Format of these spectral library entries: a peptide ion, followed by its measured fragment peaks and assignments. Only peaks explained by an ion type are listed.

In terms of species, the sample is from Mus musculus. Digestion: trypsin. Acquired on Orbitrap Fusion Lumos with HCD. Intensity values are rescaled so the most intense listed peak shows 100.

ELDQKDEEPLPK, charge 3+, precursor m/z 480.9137
129.102 19% (y(1)-18)
130.086 14% (y(1)-17)
147.114 34% (y(1))
215.139 15% (a(2))
225.125 23% (b(2)-18)
227.654 20% (y(4)^2)
244.166 100% (y(2))
454.306 41% (y(4))
469.192 12% (b(4)-17)
478.263 14% (y(8)^2)
486.221 23% (b(4))
533.285 13% (y(9)-18^2)
533.780 19% (y(9)-17^2)
599.803 25% (y(10)^2)
711.332 13% (b(6)-18)
827.411 14% (y(7))
840.378 19% (b(7)-18)
How sure: almost certain

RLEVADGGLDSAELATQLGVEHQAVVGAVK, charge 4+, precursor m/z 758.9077
374.240 11% (y(4))
498.305 12% (b(4))
513.765 13% (b(10)^2)
548.277 21% (b(11)-18^2)
557.281 19% (b(11)^2)
569.342 19% (b(5))
583.794 21% (b(12)-18^2)
597.337 24% (y(12)^2)
648.318 9% (b(13)-18^2)
653.884 19% (y(13)^2)
657.325 15% (b(13)^2)
684.372 23% (b(6))
709.398 14% (y(14)-17^2)
717.912 13% (y(14)^2)
718.413 14% (y(14)^2 M+1)
741.397 10% (b(7))
768.434 69% (y(15)^2)
794.946 19% (y(16)-18^2)
798.414 85% (b(8))
803.953 100% (y(16)^2)
851.986 10% (y(17)-17^2)
860.496 57% (y(17)^2)
908.535 11% (y(9))
911.497 33% (b(9))
916.510 17% (y(18)-17^2)
925.019 64% (y(18)^2)
960.541 23% (y(19)^2)
1004.054 16% (y(20)^2)
1004.548 23% (y(20)^2 M+1)
1026.526 36% (b(10))
1037.584 14% (y(10))
1053.062 13% (y(21)-17^2)
1061.565 25% (y(21)^2)
1095.549 13% (b(11)-18)
1113.566 13% (b(11))
1184.608 16% (b(12))
1193.667 29% (y(12))
1306.748 9% (y(13))
1313.641 30% (b(13))
How sure: almost certain

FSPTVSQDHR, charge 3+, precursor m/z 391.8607
120.081 100% (imm F)
175.119 51% (y(1))
207.114 54% (a(2))
304.163 23% (a(3))
312.182 68% (y(2))
313.827 26% (y(8)^3)
642.300 83% (y(5))
741.365 31% (y(6))
842.415 36% (y(7))
How sure: almost certain